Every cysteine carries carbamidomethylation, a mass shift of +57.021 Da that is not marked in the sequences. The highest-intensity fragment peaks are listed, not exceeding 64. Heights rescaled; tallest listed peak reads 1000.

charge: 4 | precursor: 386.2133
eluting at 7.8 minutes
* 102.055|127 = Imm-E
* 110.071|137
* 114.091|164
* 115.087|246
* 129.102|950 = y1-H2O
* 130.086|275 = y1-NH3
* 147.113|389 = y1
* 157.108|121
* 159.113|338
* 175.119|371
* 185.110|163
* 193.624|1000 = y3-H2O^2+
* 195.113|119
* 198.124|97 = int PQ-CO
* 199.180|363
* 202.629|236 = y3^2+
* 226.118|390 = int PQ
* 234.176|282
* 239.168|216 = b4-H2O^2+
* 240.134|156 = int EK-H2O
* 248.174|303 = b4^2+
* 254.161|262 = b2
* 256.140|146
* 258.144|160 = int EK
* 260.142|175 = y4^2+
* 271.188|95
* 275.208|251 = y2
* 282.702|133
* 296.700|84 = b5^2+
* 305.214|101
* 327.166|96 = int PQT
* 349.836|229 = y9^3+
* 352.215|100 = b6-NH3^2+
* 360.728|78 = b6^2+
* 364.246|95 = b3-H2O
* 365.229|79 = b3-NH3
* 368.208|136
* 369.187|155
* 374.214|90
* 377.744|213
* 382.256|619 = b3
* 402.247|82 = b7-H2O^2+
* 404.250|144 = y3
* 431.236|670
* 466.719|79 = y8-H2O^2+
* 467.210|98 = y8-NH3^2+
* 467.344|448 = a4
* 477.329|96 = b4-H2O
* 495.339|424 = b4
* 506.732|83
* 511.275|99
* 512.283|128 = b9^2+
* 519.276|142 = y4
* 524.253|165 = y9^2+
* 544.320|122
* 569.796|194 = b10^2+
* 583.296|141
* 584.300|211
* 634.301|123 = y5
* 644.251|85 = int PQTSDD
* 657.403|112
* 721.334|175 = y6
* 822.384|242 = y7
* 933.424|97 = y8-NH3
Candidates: {"RPKLPQTSDDEKK": "99%"}
PTMs: none
Formula: C65H112N20O23
Calculated monoisotopic mass: 1540.8209 Da
Mass error: +2.1 ppm
Intensity explained: 65%
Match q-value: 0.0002
From protein: SRA stem-loop-interacting RNA-binding protein, mitochondrial (SLIRP, Q9GZT3)
Taxon: Homo sapiens
Precursor neutral mass: 1540.824 Da

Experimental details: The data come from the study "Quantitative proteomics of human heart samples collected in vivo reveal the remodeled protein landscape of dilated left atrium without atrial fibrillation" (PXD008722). In terms of species, the sample is from Homo sapiens. The sample: material: right atrium biopsy; clinical group: mitral valve regurgitation; fraction: 7. The peptides result from digestion with trypsin. Precursors were fragmented using HCD; instrument: Q Exactive.